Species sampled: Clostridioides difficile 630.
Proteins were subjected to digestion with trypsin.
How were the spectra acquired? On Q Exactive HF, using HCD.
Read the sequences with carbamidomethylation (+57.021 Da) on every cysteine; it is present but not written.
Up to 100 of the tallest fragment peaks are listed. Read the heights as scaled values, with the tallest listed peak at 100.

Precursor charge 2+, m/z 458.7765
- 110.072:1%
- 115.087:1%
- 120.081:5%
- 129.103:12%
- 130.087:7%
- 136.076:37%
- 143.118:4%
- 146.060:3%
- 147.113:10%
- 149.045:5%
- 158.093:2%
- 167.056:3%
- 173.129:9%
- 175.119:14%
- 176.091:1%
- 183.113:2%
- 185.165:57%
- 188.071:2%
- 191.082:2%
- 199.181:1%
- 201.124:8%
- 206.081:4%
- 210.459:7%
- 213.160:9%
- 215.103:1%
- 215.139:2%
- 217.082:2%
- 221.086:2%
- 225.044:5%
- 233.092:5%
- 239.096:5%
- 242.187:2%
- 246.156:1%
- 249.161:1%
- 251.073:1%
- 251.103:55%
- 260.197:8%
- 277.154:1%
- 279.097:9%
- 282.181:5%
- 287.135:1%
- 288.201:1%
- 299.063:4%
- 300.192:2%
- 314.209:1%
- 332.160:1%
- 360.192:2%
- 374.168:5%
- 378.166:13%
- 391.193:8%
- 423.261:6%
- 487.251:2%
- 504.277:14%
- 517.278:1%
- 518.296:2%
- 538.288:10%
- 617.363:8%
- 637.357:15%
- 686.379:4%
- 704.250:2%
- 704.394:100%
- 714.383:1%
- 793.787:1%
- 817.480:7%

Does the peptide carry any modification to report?
The answer is no.

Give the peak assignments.
y1 at 175.119, y3 at 391.193, y4 at 504.277, y5 at 617.363, y6 at 704.394, y7 at 817.480, b2 at 213.160, b3 at 300.192, y1-NH3 at 158.093, y2-NH3 at 287.135, y3-NH3 at 374.168, y4-NH3 at 487.251, y6-H2O at 686.379, b3-H2O at 282.181, a2 at 185.165, int(IS-CO) at 173.129, int(IS-H2O) at 183.113, int(IS) at 201.124, int(SE) at 217.082, int(ISI) at 314.209

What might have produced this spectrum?
VISILSER
Reliability: 99%
Runners-up: none
Likely interfering peptide: DYVDYLK, 2+, precursor 458.23. Ions: y1 at 147.113, y2 at 260.197, b2 at 279.097, b3 at 378.166, y3 at 423.261, y4 at 538.288, y5 at 637.357